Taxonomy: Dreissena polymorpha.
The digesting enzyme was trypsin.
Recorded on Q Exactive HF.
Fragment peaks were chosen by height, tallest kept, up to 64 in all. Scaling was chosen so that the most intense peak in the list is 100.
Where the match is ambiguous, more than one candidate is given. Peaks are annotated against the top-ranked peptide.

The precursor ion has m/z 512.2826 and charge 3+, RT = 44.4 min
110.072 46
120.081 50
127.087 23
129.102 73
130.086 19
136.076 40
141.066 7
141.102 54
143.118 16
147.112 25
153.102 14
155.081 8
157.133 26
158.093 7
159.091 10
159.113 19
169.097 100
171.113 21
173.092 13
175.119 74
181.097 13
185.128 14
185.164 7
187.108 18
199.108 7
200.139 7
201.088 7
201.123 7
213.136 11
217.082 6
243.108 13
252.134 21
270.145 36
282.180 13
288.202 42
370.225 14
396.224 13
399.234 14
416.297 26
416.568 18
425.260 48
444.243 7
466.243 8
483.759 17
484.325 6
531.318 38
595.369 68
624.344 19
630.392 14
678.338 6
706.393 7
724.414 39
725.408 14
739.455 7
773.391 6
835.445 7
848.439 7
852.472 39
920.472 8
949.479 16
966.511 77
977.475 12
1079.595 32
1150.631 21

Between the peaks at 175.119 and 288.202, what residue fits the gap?
They sit 113.083 apart, and that matches leucine or isoleucine (L/I) (residue mass 113.084).

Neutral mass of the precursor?
1533.826 Da, i.e. (m/z − 1.00728) × 3.

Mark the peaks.
175.119 y1 | 288.202 y2 | 425.260 y3 | 213.136 y3^2 | 595.369 y5 | 724.414 y6 | 852.472 y7 | 966.511 y8 | 483.759 y8^2 | 1079.595 y9 | 1150.631 y10 | 624.344 y11^2 | 416.568 y11^3 | 187.108 b2 | 158.093 y1-NH3 | 706.393 y6-H2O | 835.445 y7-NH3 | 949.479 y8-NH3 | 169.097 b2-H2O | 270.145 b3-H2O | 159.113 a2 | 143.118 int. GI-CO | 157.133 int. AI-CO | 171.113 int. GI | 181.097 int. TP-H2O | 185.128 int. AI | 199.108 int. TP | 243.108 int. NQ | 282.180 int. PAI | 396.224 int. PAIN | 110.072 imm H

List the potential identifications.
VSTPAINQEGIHIR (very strong)